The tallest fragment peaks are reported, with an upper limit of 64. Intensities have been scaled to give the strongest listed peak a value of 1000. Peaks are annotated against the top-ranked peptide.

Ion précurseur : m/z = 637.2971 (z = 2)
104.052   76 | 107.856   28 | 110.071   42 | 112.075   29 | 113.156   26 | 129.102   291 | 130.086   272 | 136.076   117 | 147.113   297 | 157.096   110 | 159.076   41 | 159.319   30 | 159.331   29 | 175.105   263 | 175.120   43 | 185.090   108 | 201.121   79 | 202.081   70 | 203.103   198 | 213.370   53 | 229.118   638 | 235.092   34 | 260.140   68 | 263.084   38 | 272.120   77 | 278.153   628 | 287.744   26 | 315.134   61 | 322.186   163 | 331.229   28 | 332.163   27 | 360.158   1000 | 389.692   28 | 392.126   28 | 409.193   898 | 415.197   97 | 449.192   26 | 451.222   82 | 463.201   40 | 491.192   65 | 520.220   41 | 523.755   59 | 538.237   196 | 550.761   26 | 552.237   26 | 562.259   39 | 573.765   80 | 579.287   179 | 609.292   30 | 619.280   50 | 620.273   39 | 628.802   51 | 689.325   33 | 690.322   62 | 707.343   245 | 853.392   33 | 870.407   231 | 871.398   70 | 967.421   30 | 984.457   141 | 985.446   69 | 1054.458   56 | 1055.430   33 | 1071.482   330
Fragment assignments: 136.076 [imm(Y)] | 175.105 [a2] | 175.120 [y1] | 185.090 [b2-H2O] | 203.103 [b2] | 272.120 [b3-H2O] | 322.186 [y2] | 451.222 [y3] | 562.259 [y4-NH3] | 579.287 [y4] | 689.325 [y5-H2O] | 690.322 [y5-NH3] | 707.343 [y5] | 853.392 [y6-NH3] | 870.407 [y6] | 967.421 [y7-NH3] | 984.457 [y7] | 1054.458 [y8-NH3] | 1071.482 [y8]
Leading candidate: TTSNYQQEFR (99%)
Elemental formula: C54H80N16O20 | Precursor mass error: +4.8 ppm | Intensity explained: 29% | Observed mass: 1272.580 Da

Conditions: The sample comes from Maribacter sp. MAR_2009_72. Experimental condition: strain: MAR_2009_72 (DSM 29384); material: cells; medium: HaHa_100V with 0.3 g/L casamino acids; treatment: galactose; dose: 2 g/L; time: harvest at OD600 0.25. The digest was prepared with trypsin. Acquisition details: instrument Q Exactive HF, fragmentation HCD.